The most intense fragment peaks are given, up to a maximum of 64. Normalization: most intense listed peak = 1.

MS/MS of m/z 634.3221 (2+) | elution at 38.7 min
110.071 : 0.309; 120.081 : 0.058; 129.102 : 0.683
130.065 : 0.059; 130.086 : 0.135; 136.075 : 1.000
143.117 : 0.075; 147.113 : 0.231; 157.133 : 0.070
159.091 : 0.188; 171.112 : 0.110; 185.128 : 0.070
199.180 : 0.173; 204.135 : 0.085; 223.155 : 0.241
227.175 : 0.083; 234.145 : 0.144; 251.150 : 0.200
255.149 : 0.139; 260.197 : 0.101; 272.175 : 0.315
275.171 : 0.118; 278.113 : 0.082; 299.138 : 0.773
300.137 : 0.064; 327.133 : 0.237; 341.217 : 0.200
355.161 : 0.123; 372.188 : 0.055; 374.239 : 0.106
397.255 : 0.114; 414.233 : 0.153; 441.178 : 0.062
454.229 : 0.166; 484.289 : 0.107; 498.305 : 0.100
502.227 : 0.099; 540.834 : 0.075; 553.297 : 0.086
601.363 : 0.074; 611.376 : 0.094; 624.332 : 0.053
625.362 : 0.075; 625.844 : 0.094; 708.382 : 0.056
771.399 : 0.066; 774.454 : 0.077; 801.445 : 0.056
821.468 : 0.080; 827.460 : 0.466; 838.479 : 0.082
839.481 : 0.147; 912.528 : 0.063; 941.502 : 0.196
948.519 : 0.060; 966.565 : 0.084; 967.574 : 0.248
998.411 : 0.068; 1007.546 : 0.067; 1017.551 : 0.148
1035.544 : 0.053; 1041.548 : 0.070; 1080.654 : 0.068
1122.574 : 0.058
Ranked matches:
1. YYNPEQVVAGK	almost certain
Modified residues: none; Chemical formula: C58H86N14O18; Matched intensity: 48%; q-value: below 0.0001; Precursor neutral mass: 1266.630 Da; Order not fixed by the main ion series: P4-E5, Q6-V7
Peak identities:
  147.113 y1 +K
  204.135 y2 +G
  275.171 y3 +A
  374.239 y4 +V
  601.363 y6 +QV
  827.460 y8 +PE
  414.233 y8^2+
  941.502 y9 +N
  327.133 b2 +YY
  441.178 b3 +N
  129.102 y1-H2O
  130.086 y1-NH3
  299.138 a2
  355.161 internal-PEQ
  454.229 internal-PEQV
  553.297 internal-PEQVV
  624.332 internal-PEQVVA
  136.075 immonium Y

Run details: Species: Maribacter sp. MAR_2009_72. Sample details: strain: MAR_2009_72 (DSM 29384); material: cells; medium: HaHa_100V with 0.3 g/L casamino acids; treatment: galactose; dose: 2 g/L; time: harvest at OD600 0.25. Digested with trypsin. The peptide ions were fragmented by HCD; the mass spectrometer was Q Exactive HF.